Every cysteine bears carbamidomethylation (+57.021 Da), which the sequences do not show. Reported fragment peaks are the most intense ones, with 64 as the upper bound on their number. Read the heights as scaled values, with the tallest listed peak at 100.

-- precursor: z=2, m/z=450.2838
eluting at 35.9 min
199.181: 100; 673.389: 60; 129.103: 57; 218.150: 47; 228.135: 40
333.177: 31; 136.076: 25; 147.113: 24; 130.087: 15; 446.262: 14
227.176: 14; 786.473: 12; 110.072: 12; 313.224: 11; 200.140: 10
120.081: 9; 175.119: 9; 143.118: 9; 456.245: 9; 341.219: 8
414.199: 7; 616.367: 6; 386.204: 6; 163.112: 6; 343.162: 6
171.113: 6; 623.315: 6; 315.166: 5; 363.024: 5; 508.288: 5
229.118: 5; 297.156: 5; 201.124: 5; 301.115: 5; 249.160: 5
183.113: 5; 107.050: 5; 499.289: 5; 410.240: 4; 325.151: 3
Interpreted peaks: {"147.113": "y1", "218.150": "y2", "333.177": "y3", "446.262": "y4", "616.367": "y6", "673.389": "y7", "786.473": "y8", "227.176": "b2", "341.219": "b4", "129.103": "y1-H2O", "130.087": "y1-NH3", "200.140": "y2-H2O", "201.124": "y2-NH3", "315.166": "y3-H2O", "199.181": "a2", "313.224": "a4", "143.118": "int IG-CO", "171.113": "int IG", "228.135": "int IGG", "229.118": "int LD"}
Potential peptides:
1. IIGGLLDAK | 99%
Modifications: none
Monoisotopic mass: 898.5488 Da
Precursor error: +4.8 ppm
Matched intensity: 77%
Cleavages seen: 8 of 8
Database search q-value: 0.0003
Source protein: Haptoglobin (LOC100067869, F6XWM5)
Organism: Equus caballus
Precursor neutral mass: 898.553 Da
Order not fixed by the main ion series: none

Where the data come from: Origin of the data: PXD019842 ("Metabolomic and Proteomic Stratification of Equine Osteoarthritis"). Organism(s): Equus caballus. The peptides come from proteins digested with trypsin. The mass spectrometer was Q Exactive.